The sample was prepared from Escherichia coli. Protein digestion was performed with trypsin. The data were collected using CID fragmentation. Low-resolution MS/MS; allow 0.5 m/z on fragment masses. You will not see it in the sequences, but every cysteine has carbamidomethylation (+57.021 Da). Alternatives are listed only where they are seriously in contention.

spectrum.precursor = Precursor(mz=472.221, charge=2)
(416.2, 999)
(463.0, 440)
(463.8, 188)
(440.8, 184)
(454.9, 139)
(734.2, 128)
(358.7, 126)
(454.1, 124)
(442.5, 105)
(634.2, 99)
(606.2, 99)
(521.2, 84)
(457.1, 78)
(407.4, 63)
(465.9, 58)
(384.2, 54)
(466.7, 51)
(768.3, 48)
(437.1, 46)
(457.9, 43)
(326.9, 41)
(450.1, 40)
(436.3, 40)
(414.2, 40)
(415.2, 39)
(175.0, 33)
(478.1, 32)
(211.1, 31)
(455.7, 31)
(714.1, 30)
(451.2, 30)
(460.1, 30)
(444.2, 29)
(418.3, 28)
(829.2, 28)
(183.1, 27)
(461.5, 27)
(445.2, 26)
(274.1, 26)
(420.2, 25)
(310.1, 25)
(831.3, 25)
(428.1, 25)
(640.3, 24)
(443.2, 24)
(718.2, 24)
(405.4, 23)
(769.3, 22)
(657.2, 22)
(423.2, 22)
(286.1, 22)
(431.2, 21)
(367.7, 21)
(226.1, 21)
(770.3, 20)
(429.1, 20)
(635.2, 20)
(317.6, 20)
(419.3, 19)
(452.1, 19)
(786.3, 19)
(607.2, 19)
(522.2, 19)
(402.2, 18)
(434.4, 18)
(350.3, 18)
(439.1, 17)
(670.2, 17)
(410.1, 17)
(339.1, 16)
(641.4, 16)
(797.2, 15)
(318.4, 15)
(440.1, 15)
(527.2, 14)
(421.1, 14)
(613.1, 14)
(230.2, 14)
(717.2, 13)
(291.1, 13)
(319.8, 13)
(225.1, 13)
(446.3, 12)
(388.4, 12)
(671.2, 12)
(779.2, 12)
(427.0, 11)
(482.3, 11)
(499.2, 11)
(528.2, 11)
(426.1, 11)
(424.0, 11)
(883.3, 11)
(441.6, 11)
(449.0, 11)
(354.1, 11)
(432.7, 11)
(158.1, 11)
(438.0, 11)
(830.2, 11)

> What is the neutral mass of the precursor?
Evaluating 2 × (m/z − 1.00728) gives 942.427 Da.

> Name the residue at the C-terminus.
Glutamine, i.e. Q.

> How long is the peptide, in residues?
It contains 8 residues.

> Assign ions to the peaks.
- 310.1: y2 +YQ
- 457.1: y3 +F
- 829.2: y7
- 416.2: b4
- 634.2: b6 +AF
- 606.2: a6
- 463.0: precursor-18(2+)
- 635.2: b6+i
- 830.2: y7+i

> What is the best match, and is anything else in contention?
NMIGAFYQ
Confidence: good, 90%

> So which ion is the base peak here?
m/z 416.2 is identified as b4, representing the first 4 residues (NMIG), charge 1+.